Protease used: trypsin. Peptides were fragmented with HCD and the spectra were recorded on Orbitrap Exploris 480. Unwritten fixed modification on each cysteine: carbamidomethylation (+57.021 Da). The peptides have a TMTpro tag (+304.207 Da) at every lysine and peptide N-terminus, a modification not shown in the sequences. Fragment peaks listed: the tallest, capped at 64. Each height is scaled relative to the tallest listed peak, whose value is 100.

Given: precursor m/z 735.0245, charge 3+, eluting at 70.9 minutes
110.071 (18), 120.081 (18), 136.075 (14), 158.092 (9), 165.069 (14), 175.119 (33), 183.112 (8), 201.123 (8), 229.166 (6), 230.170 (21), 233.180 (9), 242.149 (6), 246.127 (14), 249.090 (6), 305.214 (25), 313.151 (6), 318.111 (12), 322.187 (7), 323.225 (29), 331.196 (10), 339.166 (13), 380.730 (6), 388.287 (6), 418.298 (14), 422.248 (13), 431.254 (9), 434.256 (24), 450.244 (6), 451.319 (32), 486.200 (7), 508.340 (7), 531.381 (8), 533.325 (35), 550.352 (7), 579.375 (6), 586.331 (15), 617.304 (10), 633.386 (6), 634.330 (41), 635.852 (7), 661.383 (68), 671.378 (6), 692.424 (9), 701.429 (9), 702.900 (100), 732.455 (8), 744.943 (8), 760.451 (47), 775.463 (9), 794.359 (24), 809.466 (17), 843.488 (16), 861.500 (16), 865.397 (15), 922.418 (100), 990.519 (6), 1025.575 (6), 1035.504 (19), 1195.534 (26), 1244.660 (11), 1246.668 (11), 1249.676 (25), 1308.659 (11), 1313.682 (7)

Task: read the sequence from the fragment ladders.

Since the precursor at m/z 735.0245 has charge 3+, its neutral mass is 2202.052 Da.

y series, C-terminal end first, starting from the mass of water plus a proton (19.018):
y1 175.119: +156.101 = R
y2 322.187: +147.068 = F
y3 450.244: +128.057 = Q
y5 634.330: +184.086 = tentatively P + S, order unknown
y6 794.359: +160.029 = C(+57.02)
y7 865.397: +71.038 = A
y8 922.418: +57.021 = G
y9 1035.504: +113.086 = L/I
y10 1195.534: +160.030 = C(+57.02)
From the end of the y ladder to the whole peptide (MH+): 1007.52 = residues not identified by this step

b ladder from the N-terminus, baseline proton = 1.007:
b1 434.256: +433.249 = E with the terminal +304.21
b2 533.325: +99.069 = V
b3 661.383: +128.058 = Q
b4 760.451: +99.068 = V
b5 861.500: +101.049 = T

The complement of y 1195.534 lies 147.03 from b 861.500: M(+15.99)

Result: EVQVTM[Oxidation]CLGAC[184.086]QFR, incomplete where a mass is shown. L = Leu or Ile.

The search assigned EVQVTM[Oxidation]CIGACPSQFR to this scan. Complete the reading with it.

PS accounts for the 184.086 gap (calc. 184.085).
Whole peptide: calculated 2202.056 Da, measured 2202.052.

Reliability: near certain
Annotation:
ion	m/z
Imm-F	120.081
y1-NH3	158.092
y1	175.119
VT-H2O internal	183.112
VT internal	201.123
IGA internal	242.149
TM[Oxidation] internal	249.090
whole tag	305.214
PSQ internal	313.151
y2	322.187
b1	434.256
y3	450.244
b2	533.325
y5-NH3	617.304
a3	633.386
y5	634.330
b3	661.383
a4	732.455
b4	760.451
y6	794.359
b5-H2O	843.488
b5	861.500
y7	865.397
y8	922.418
b6-H2O	990.519
y9	1035.504
y10	1195.534